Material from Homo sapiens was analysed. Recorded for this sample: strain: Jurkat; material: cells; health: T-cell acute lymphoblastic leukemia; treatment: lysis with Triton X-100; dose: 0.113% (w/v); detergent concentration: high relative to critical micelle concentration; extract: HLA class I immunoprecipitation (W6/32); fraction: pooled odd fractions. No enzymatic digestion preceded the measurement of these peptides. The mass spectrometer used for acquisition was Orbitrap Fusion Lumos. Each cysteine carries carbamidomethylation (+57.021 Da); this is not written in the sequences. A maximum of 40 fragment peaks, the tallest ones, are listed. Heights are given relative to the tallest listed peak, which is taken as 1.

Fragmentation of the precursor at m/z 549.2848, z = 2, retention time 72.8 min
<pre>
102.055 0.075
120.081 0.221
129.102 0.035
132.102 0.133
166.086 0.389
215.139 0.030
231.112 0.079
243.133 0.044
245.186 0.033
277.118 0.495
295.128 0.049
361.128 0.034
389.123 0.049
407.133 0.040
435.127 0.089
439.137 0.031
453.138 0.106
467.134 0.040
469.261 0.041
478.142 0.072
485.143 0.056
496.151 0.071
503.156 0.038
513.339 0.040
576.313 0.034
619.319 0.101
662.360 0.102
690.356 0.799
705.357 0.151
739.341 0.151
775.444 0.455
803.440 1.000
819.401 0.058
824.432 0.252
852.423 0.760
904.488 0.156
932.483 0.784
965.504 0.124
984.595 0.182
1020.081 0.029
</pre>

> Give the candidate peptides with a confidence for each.
TFRDVAIEF
ID confidence: very likely
Alternative assignments: TFRDVALEF [long shot]

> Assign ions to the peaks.
166.086 [y1], 295.128 [y2], 619.319 [b5], 690.356 [b6], 803.440 [b7], 932.483 [b8], 277.118 [y2-H2O], 231.112 [b2-H2O], 662.360 [a6], 775.444 [a7], 904.488 [a8], 215.139 [int(IE-CO)], 243.133 [int(IE)], 102.055 [immonium E], 120.081 [immonium F]
Likely also present: IPVHEEFIL [z=2] - 132.102 [y1], 245.186 [y2], 576.313 [b5], 705.357 [b6], 852.423 [b7], 965.504 [b8]